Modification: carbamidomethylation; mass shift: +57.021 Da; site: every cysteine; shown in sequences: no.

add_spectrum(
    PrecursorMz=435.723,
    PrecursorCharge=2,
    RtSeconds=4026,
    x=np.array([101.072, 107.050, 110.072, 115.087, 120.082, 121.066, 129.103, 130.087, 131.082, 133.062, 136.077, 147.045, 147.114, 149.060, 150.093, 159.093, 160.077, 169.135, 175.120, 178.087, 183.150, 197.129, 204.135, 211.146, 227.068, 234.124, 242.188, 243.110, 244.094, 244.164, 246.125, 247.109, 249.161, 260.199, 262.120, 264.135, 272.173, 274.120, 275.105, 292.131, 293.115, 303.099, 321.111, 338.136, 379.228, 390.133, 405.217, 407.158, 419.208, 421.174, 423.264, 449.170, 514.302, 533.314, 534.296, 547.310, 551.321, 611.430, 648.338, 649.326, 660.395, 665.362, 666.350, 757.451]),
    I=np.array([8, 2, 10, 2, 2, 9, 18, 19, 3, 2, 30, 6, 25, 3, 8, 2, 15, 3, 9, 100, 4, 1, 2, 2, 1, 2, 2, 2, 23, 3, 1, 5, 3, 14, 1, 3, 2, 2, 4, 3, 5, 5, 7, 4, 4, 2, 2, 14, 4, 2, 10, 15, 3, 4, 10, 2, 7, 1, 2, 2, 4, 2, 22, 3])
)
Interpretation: (+42.01)-SYNLFGK
Reliability: 90%
Other contenders: nothing close
Mods: acetylation on the N-terminus | Calculated mass: 869.4283 Da | Bonds covered: 4 of 6 | Protein: Uncharacterized protein (A0A8R2QS24) | Residues: 175-181 | Precursor neutral mass: 869.431 Da | Order not shown by the fragments: S1-Y2, L4-F5
Peak identities: 147.114 (y1), 204.135 (y2), 293.115 (b2), 407.158 (b3), 129.103 (y1-H2O), 130.087 (y1-NH3), 275.105 (b2-H2O), 390.133 (b3-NH3), 120.082 (Imm-F), 136.077 (Imm-Y)

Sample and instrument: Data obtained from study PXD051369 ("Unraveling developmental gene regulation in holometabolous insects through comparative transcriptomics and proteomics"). This sample is of Bombyx mori origin. Sample conditions: material: whole animal; time: egg, freshly laid (white); stage: egg. The protease used was trypsin. Mass spectrometer: Orbitrap Exploris 480. Fragmentation method: HCD.